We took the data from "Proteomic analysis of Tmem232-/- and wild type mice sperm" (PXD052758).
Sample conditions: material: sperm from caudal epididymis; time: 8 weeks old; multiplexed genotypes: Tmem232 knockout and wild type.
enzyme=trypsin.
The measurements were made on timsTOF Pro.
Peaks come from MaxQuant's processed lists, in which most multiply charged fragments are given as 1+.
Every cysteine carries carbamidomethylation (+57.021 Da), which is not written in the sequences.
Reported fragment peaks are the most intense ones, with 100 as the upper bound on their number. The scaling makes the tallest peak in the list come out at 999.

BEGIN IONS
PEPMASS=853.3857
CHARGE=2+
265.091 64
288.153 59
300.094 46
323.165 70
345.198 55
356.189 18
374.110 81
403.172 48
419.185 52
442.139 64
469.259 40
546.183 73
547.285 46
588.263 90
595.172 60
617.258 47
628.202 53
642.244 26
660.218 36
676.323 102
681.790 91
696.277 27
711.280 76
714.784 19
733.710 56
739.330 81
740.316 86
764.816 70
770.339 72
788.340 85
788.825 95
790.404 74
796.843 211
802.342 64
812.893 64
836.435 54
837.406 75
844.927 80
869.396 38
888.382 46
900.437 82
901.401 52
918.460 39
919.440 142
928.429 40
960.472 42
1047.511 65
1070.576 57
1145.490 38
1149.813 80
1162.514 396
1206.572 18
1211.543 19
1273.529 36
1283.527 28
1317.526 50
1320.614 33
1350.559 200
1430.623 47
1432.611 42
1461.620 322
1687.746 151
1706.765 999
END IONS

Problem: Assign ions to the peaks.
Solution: {"b3": 356.189, "y4": 547.285, "b6-17": 642.244, "y5": 676.323, "y13-17^2": 788.340, "y13^2": 796.843, "y7-18": 900.437, "y7": 918.460, "y8": 1047.511, "y9-17": 1145.490, "y9": 1162.514, "y11": 1350.559, "b12": 1430.623, "y12-17": 1461.620}

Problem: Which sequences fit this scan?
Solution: {"INQGMDEELERDEK": "99%"}

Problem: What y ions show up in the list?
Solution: y4, y5, y7, y8, y9, y11 and y13.

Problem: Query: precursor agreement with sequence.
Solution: Calculated m/z: 853.3885; error: -3.3 ppm.

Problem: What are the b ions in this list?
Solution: b3 and b12.